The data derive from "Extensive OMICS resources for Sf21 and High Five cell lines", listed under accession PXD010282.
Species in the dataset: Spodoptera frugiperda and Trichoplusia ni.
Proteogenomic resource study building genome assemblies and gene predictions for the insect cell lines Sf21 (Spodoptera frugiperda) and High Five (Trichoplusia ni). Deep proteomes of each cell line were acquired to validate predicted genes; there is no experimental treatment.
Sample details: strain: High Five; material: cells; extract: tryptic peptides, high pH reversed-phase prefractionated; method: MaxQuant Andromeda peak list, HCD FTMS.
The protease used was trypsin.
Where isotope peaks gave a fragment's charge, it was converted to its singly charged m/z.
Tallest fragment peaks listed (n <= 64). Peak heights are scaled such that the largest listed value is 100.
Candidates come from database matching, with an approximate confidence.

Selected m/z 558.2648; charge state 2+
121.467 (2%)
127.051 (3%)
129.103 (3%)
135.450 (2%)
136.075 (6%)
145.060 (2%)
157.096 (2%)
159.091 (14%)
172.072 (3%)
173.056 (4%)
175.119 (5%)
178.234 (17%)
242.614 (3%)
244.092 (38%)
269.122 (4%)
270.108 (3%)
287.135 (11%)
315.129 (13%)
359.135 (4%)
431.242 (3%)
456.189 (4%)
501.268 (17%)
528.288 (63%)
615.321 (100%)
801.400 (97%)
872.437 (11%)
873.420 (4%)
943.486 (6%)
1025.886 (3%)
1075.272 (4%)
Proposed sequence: GDAAWSPAGQR - 99%
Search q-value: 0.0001
Protein's organism: Trichoplusia ni
Measured neutral mass: 1114.515 Da
Order taken from the database: G1-D2, P7-Q10
Ions assigned:
121.467 (2%) <?>
127.051 (3%) <?>
129.103 (3%) <?>
135.450 (2%) <?>
136.075 (6%) <?>
145.060 (2%) <a2>
157.096 (2%) <?>
159.091 (14%) <imm(W)>
172.072 (3%) <?>
173.056 (4%) <b2>
175.119 (5%) <y1>
178.234 (17%) <?>
242.614 (3%) <?>
244.092 (38%) <b3>
269.122 (4%) <?>
270.108 (3%) <?>
287.135 (11%) <a4>
315.129 (13%) <b4>
359.135 (4%) <?>
431.242 (3%) <?>
456.189 (4%) <?>
501.268 (17%) <?>
528.288 (63%) <y5>
615.321 (100%) <y6>
801.400 (97%) <y7>
872.437 (11%) <y8>
873.420 (4%) <?>
943.486 (6%) <?>
1025.886 (3%) <?>
1075.272 (4%) <?>